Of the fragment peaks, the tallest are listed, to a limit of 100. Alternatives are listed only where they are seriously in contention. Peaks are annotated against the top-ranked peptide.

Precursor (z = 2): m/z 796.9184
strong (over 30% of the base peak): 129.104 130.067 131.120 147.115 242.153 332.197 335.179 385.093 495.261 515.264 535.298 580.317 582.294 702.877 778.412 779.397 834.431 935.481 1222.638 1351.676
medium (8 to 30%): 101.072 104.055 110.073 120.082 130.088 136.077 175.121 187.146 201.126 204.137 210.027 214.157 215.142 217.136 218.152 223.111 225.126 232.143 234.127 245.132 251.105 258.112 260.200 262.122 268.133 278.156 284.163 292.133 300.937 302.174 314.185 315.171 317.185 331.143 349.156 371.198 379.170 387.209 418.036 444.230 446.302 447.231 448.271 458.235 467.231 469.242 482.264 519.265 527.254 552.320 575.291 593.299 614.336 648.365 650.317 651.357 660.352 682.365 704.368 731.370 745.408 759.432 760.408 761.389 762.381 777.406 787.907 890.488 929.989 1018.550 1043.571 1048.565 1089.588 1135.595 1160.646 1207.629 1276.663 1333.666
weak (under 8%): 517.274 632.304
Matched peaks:
y1	147.12
y2	260.20
y4	446.30
y6	648.37
y7	777.41
y8	834.43
y9	935.48
y10	1048.57
y11	1135.60
y12	1222.64
y13	1351.68
b2	242.15
b3	371.20
y1-H2O	129.10
y1-NH3	130.09
y13-H2O	1333.67
y14-H2O^2	731.37
b2-NH3	225.13
b5-H2O	527.25
a2	214.16
precursor-H2O^2	787.91
internal SLT-H2O	284.16
internal SLT	302.17
imm. Q	101.07
Top candidate: IQESSLTGESDSVLK
P(correct): 0.99
Modifications: none | Theoretical neutral mass: 1591.7941 Da | Cleavages seen: 11 of 14 | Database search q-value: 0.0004 | Observed mass: 1591.822 Da

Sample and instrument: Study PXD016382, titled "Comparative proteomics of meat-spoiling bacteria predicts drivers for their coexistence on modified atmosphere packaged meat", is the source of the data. Protein cleavage by trypsin. Fragmentation by HCD; spectra measured on Q Exactive HF-X.